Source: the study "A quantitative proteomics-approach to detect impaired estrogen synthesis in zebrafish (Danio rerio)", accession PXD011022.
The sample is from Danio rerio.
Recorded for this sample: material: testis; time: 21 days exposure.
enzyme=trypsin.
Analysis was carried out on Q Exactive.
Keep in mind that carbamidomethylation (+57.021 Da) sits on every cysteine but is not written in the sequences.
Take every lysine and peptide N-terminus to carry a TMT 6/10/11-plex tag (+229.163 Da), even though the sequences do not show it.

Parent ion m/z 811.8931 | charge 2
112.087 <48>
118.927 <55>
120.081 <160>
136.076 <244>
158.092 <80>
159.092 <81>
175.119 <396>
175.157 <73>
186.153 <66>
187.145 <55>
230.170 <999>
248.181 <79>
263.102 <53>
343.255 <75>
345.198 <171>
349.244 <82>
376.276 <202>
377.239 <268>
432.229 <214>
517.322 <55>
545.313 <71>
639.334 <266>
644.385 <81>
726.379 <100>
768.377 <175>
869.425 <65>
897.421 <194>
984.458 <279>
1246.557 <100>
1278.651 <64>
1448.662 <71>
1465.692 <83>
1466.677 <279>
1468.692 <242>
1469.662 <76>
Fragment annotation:
mz,ion
175.119,y1+ +R
726.379,y6+
1246.557,y10+
377.239,b1+ +F
639.334,b3+ +FD
768.377,b4+ +E
897.421,b5+ +E
984.458,b6+ +S
158.092,y1-NH3+
349.244,a1+
869.425,a5+
263.102,FD internal
112.087,immonium R-NH3
120.081,immonium F
136.076,immonium Y
230.170,tag ion
Candidate peptides:
#1 FFDEESYSTLR (prob. 0.99)
Modifications: only the fixed ones
Chemical formula: C71[13C]4H108N15[15N]O24
Precursor error: -6.8 ppm
Intensity explained: 63%
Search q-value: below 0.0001
Taxon: Danio rerio
Neutral mass: 1621.772 Da